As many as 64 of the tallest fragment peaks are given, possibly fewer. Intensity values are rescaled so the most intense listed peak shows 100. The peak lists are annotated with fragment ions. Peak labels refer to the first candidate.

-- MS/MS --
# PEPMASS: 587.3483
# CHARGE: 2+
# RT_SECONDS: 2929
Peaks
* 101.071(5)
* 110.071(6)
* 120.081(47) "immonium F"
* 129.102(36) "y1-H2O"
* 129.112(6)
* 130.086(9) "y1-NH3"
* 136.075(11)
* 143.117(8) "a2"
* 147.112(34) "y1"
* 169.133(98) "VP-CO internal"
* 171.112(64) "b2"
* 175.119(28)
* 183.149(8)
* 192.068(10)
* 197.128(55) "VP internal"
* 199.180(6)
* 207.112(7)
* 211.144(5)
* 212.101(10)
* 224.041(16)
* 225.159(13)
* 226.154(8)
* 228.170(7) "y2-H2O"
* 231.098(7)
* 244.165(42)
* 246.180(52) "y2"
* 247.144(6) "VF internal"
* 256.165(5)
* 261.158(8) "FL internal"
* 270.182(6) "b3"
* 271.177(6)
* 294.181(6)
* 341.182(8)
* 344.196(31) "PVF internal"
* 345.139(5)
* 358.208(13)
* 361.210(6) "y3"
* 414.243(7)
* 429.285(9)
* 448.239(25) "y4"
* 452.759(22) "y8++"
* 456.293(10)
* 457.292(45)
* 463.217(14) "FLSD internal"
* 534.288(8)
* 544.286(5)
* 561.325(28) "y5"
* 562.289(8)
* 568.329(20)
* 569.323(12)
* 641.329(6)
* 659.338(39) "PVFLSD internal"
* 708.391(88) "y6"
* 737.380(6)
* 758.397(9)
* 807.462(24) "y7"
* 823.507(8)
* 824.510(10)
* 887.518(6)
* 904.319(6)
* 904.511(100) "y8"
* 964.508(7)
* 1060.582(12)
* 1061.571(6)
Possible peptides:
1. IGVPVFLSDVK (prob. 99%)
Modifications: none
Elemental formula: C56H92N12O15
Monoisotopic mass: 1172.6805 Da
Explained intensity: 65%
Backbone bonds with an ion: 9 of 10
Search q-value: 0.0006
Neutral mass: 1172.682 Da

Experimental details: The protein sample was treated with trypsin for digestion. Spectra from Q Exactive HF.